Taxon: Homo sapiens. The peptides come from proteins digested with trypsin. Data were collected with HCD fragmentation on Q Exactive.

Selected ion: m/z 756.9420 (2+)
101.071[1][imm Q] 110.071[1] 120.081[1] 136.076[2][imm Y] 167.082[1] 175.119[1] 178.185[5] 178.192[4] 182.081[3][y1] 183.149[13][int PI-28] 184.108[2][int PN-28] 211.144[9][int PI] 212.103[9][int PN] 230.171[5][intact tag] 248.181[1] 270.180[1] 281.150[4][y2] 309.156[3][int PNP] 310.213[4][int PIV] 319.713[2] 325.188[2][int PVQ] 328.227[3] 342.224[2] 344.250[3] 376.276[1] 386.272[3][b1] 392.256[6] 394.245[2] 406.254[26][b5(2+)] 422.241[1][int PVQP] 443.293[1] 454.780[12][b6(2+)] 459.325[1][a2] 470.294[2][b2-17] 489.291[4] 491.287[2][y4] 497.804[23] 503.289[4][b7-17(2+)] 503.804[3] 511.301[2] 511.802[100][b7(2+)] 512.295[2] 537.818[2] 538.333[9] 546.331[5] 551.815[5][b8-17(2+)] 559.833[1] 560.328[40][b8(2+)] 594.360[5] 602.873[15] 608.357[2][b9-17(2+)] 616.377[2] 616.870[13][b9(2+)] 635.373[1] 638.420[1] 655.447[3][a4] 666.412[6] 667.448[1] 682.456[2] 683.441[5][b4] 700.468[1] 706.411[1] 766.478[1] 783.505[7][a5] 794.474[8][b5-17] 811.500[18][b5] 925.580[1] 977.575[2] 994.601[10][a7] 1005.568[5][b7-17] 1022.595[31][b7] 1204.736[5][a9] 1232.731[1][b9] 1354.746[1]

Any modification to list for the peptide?
Yep: a TMT 6/10/11-plex tag on the N-terminus.

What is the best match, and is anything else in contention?
[+229.1629]-RTPVQPNPIVY
Chance of being right: 0.99

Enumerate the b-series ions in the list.
b1, b4, b5, b6, b7, b8 and b9.